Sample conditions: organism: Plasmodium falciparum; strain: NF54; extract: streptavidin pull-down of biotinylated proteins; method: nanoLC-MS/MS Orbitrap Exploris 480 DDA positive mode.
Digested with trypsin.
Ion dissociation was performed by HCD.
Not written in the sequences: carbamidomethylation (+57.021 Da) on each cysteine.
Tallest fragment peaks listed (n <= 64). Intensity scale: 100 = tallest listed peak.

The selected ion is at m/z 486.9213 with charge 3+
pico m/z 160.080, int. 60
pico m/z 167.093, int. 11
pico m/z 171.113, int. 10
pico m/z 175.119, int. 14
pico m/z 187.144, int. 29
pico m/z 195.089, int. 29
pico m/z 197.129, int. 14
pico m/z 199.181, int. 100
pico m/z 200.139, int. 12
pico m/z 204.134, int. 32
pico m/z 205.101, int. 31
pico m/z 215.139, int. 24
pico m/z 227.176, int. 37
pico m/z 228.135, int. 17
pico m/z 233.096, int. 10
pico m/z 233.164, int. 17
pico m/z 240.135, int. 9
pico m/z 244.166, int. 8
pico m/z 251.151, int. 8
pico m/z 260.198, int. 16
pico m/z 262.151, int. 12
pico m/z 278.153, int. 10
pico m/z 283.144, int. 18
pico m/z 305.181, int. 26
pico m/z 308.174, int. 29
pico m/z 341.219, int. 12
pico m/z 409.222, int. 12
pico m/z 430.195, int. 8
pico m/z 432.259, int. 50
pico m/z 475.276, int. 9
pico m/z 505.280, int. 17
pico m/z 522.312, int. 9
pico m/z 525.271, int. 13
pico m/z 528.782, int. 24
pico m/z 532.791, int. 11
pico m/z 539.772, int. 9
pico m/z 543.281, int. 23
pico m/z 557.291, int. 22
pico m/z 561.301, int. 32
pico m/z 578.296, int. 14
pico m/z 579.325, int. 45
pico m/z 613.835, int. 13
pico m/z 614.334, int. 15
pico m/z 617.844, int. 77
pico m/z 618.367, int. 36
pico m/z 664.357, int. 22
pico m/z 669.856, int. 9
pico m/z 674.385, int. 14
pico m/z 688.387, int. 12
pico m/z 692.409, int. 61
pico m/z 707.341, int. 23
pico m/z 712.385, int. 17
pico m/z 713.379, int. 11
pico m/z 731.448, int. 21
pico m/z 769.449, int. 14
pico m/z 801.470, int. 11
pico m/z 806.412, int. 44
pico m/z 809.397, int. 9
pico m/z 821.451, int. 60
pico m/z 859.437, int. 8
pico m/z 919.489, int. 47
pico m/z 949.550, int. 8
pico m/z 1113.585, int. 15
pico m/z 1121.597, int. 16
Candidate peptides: {"MTIGHLVECLTGK": "very high"}
Mods: only the fixed ones
Elemental formula: C62H107N17O19S2
Precursor mass error: +3.4 ppm
Intensity explained: 26%
Observed mass: 1457.742 Da
What each peak is:
pico m/z 160.080, int. 60 none
pico m/z 167.093, int. 11 none
pico m/z 171.113, int. 10 none
pico m/z 175.119, int. 14 none
pico m/z 187.144, int. 29 none
pico m/z 195.089, int. 29 none
pico m/z 197.129, int. 14 none
pico m/z 199.181, int. 100 none
pico m/z 200.139, int. 12 none
pico m/z 204.134, int. 32 y2
pico m/z 205.101, int. 31 a2
pico m/z 215.139, int. 24 none
pico m/z 227.176, int. 37 none
pico m/z 228.135, int. 17 none
pico m/z 233.096, int. 10 b2
pico m/z 233.164, int. 17 none
pico m/z 240.135, int. 9 none
pico m/z 244.166, int. 8 none
pico m/z 251.151, int. 8 none
pico m/z 260.198, int. 16 none
pico m/z 262.151, int. 12 none
pico m/z 278.153, int. 10 none
pico m/z 283.144, int. 18 none
pico m/z 305.181, int. 26 y3
pico m/z 308.174, int. 29 internal IGH
pico m/z 341.219, int. 12 none
pico m/z 409.222, int. 12 internal TIGH
pico m/z 430.195, int. 8 none
pico m/z 432.259, int. 50 none
pico m/z 475.276, int. 9 none
pico m/z 505.280, int. 17 none
pico m/z 522.312, int. 9 none
pico m/z 525.271, int. 13 none
pico m/z 528.782, int. 24 y9++
pico m/z 532.791, int. 11 none
pico m/z 539.772, int. 9 none
pico m/z 543.281, int. 23 none
pico m/z 557.291, int. 22 y10++
pico m/z 561.301, int. 32 none
pico m/z 578.296, int. 14 y5
pico m/z 579.325, int. 45 none
pico m/z 613.835, int. 13 y11++
pico m/z 614.334, int. 15 y11++ isotope
pico m/z 617.844, int. 77 none
pico m/z 618.367, int. 36 none
pico m/z 664.357, int. 22 y12++
pico m/z 669.856, int. 9 none
pico m/z 674.385, int. 14 none
pico m/z 688.387, int. 12 none
pico m/z 692.409, int. 61 none
pico m/z 707.341, int. 23 y6
pico m/z 712.385, int. 17 none
pico m/z 713.379, int. 11 none
pico m/z 731.448, int. 21 none
pico m/z 769.449, int. 14 none
pico m/z 801.470, int. 11 none
pico m/z 806.412, int. 44 y7
pico m/z 809.397, int. 9 none
pico m/z 821.451, int. 60 none
pico m/z 859.437, int. 8 none
pico m/z 919.489, int. 47 y8
pico m/z 949.550, int. 8 none
pico m/z 1113.585, int. 15 y10
pico m/z 1121.597, int. 16 none
Likely also present: LIIGDKEIFGISR, 3+, precursor 487.62. Ions: 175.12 [y1]; 227.18 [b2]; 262.15 [y2]; 432.26 [y4]; 579.33 [y5]; 692.41 [y6]; 769.45 [b7]; 821.45 [y7]; 949.55 [y8]; 1121.60 [y10]